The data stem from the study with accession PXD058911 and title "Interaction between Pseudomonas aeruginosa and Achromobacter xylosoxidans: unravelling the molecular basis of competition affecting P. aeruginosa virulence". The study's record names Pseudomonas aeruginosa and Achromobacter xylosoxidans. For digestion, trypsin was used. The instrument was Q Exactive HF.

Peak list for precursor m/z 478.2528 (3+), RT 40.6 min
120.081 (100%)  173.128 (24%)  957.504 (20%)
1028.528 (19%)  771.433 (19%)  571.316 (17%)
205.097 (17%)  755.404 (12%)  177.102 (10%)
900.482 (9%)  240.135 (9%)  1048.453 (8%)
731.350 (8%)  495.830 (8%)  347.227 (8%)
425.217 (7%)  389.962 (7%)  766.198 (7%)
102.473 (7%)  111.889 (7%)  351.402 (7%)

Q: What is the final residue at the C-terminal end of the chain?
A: The residue is lysine (K).

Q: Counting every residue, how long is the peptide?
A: Number of residues: 14.

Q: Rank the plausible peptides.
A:
- FGSLAGQ[Deamidated]SLSHSLK (prob. 0.98)

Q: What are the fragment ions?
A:
| m/z | ion |
|---|---|
| 347.227 | y3 |
| 571.316 | y5 |
| 771.433 | y7 |
| 900.482 | y8 |
| 957.504 | y9 |
| 1028.528 | y10 |
| 205.097 | b2 |
| 177.102 | a2 |
| 120.081 | immonium F |

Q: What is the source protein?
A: PopB (popB, O30529, Pseudomonas aeruginosa), residues 286 to 299 (shared; other genes: 3).

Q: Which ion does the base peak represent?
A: mz=120.081; ion=immonium F; description=the immonium ion of phenylalanine